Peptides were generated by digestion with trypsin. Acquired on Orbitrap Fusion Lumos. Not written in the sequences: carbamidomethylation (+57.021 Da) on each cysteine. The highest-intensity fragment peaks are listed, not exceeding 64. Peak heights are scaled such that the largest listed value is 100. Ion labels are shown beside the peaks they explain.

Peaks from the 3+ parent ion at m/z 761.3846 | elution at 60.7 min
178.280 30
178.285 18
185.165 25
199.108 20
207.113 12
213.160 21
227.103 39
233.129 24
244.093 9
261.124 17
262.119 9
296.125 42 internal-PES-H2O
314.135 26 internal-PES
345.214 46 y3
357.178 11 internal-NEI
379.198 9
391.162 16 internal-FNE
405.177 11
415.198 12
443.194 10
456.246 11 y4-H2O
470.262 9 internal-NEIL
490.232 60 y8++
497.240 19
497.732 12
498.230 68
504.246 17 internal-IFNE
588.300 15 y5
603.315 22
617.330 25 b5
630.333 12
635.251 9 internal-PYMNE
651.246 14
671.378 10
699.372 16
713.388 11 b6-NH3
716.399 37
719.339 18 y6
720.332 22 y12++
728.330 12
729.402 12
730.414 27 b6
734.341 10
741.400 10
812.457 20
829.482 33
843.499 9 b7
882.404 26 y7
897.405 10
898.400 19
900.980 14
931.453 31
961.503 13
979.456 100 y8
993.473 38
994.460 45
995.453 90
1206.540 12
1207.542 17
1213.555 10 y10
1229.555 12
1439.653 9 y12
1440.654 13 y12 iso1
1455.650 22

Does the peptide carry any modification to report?
None.

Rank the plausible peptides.
LIFNEILPESFPYMNEPTK 99%